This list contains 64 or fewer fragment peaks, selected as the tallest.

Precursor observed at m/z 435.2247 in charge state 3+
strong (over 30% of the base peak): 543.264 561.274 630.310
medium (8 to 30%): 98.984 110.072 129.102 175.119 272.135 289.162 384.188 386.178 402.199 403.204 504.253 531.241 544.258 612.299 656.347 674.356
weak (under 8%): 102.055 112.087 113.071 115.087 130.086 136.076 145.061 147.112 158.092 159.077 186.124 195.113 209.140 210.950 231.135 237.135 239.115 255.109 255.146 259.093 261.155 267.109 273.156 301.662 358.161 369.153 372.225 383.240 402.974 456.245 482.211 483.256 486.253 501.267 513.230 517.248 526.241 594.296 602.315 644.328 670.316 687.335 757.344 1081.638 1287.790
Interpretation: SGKEEVIGTNGGR, high
PTMs: none | Calculated mass: 1302.6528 Da | Error: -0.4 ppm | Intensity explained: 74% | Cleavages seen: 10 of 12 | Precursor neutral mass: 1302.652 Da
Interpreted peaks:
175.119: y(1)
289.162: y(3)
403.204: y(4)
504.253: y(5)
561.274: y(6)
674.356: y(7)
145.061: b(2)
273.156: b(3)
402.199: b(4)
531.241: b(5)
630.310: b(6)
158.092: y(1)-NH3
272.135: y(3)-NH3
386.178: y(4)-NH3
543.264: y(6)-H2O
656.347: y(7)-H2O
255.146: b(3)-H2O
384.188: b(4)-H2O
513.230: b(5)-H2O
612.299: b(6)-H2O
602.315: a(6)
159.077: int(GT)
186.124: int(GK)
259.093: int(EE)
358.161: int(EEV)
486.253: int(KEEV)
102.055: imm(E)
112.087: imm(R-NH3)

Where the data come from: The sample under study is from Schistosoma mansoni. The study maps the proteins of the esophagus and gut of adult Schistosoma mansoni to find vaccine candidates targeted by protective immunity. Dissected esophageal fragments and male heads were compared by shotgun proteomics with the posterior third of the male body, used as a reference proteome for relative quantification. Conditions of this sample: material: esophageal fragment; time: adult, 45 days after mouse infection. Proteins were digested with trypsin.